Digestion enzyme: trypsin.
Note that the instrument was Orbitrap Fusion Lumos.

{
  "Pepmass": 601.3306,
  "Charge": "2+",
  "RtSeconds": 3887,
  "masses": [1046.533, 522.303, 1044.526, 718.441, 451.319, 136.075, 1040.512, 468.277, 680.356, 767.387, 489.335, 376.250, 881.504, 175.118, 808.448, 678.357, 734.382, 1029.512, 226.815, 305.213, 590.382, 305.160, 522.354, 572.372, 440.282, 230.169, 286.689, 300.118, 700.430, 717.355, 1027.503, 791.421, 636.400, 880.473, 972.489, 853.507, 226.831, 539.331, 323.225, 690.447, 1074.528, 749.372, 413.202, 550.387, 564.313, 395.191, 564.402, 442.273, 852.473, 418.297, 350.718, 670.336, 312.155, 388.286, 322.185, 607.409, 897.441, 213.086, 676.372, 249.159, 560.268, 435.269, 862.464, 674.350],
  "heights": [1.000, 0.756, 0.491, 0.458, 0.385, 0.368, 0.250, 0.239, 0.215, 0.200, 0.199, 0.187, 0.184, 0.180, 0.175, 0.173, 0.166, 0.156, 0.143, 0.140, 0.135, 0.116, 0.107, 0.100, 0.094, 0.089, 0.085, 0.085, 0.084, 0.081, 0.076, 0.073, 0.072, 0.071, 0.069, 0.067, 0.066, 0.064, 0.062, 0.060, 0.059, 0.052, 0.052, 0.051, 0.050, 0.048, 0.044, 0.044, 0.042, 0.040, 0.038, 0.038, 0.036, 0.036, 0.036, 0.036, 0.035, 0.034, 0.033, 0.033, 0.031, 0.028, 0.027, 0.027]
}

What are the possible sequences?
[TMTpro]-YPDSIFR (confidence 99%)

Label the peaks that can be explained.
immonium Y: 136.075
y1: 175.118
internal PDS: 300.118
y2-17: 305.160
tag ion: 305.213
y2: 322.185
internal PDSI: 413.202
y3: 435.269
a1: 440.282
b1: 468.277
y4: 522.303
internal PDSIF: 560.268
b3: 680.356
y6-17: 717.355
y6: 734.382
b4-18: 749.372
b4: 767.387
a5: 852.473
b5-18: 862.464
b5: 880.473
Probably mixed in: [TMTpro]-AITQYIGDNAK[TMTpro] [z=3] - y1 451.319, b2 489.335, y2 522.354, b3 590.382, y3 636.400, b4 718.441, y5 808.448, b5 881.504